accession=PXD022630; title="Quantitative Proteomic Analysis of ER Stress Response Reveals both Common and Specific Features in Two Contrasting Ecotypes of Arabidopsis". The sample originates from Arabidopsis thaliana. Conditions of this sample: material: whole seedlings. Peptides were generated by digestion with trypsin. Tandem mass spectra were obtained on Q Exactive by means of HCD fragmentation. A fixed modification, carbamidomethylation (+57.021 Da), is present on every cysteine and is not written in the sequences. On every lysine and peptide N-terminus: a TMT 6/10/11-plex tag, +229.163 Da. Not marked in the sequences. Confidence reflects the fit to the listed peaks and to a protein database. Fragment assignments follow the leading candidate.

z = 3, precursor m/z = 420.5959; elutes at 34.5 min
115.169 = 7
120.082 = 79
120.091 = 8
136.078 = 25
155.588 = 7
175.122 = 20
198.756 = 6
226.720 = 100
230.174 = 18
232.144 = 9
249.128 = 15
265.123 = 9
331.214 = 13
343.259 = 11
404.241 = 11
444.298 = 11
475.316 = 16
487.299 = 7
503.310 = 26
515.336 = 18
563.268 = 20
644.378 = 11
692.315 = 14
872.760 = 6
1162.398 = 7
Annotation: 175.12 is y(1); 230.17 is tag ion; 232.14 is y(2); 331.21 is y(3); 404.24 is b(2); 444.30 is y(4); 475.32 is a(3); 503.31 is b(3); 515.34 is y(5); 644.38 is y(6)
What it could be:
1. SSVLEALVGR, very strong, 99%
Calculated monoisotopic mass: 1258.7448 Da
Explained intensity: 32%
Bonds covered: 8 of 9
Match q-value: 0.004
Order not shown by the fragments: S1-S2